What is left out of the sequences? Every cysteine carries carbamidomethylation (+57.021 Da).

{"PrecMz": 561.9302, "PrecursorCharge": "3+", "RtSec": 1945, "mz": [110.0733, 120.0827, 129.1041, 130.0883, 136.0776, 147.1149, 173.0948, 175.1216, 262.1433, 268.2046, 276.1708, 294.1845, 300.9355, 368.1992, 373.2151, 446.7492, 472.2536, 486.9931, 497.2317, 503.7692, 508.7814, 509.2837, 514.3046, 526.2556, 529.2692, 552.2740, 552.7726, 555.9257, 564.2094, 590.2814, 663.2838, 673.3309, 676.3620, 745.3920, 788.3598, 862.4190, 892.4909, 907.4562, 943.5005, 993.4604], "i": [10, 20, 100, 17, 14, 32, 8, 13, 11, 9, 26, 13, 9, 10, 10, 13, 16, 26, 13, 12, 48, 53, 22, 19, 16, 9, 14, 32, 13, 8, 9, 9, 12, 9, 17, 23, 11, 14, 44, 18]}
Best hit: EAEHDVSKDFTYDK
Match probability: 0.90
Mods: none | Molecular formula: C73H106N18O28 | Calculated monoisotopic mass: 1682.7424 Da | Precursor error: +15.6 ppm | Matched intensity: 44% | Protein's organism: Carnobacterium maltaromaticum | Measured neutral mass: 1682.769 Da
Fragment ions:
mz,ion
147.1149,y1
262.1433,y2
526.2556,y4
673.3309,y5
788.3598,y6
129.1041,y1-H2O
130.0883,y1-NH3
564.2094,b5-H2O
663.2838,b6-H2O
993.4604,b9-H2O
497.2317,b9-H2O^2+
173.0948,a2
555.9257,parent-H2O^3+
110.0733,imm(H)
120.0827,imm(F)
136.0776,imm(Y)

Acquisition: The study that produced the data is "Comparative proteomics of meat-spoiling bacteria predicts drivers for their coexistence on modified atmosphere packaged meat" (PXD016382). Sample details: material: bacterial cells; medium: meat simulation medium; time: exponential growth phase. Digestion was done with trypsin. Recorded with HCD fragmentation (instrument: Q Exactive HF-X).